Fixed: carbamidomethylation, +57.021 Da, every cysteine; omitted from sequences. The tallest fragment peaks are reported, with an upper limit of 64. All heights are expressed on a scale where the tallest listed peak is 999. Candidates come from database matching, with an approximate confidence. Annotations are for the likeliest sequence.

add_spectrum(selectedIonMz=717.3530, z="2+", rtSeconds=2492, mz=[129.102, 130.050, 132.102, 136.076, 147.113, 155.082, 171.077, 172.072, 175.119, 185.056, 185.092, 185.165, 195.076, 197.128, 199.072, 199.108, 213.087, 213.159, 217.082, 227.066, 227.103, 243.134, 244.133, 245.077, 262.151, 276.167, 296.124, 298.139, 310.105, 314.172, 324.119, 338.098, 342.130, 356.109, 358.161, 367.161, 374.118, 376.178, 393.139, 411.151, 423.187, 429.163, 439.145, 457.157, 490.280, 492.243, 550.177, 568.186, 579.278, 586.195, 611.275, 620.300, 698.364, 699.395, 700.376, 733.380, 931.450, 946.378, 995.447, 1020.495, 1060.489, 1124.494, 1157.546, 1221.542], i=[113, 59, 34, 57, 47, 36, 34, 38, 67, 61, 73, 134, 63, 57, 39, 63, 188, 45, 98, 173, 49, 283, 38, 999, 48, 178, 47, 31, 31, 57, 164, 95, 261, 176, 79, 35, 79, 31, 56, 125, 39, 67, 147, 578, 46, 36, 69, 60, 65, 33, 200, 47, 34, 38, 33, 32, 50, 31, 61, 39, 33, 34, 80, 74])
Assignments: 175.119 y1, 185.165 a2, 213.159 b2, 276.167 y2, 492.243 y4, 579.278 y10-CH4SO 2+, 611.275 y10 2+, 620.300 y5, 733.380 y6, 931.450 y8-CH4SO, 995.447 y8, 1060.489 y9-CH4SO, 1124.494 y9, 1157.546 y10-CH4SO, 1221.542 y10
Possible identities:
1. VIPEDM(ox)LQTDTR | 90%
PTMs: oxidation on M6; Formula: C59H100N16O23S; Calculated mass: 1432.6868 Da; Precursor neutral mass: 1432.691 Da; Order not shown by the fragments: V1-I2, D5-M6, T9-D10

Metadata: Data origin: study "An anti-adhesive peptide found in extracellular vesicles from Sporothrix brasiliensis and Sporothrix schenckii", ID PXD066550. The sample material stems from Sporothrix sp. For digestion, trypsin was used. Instrument: Orbitrap Exploris 480, HCD.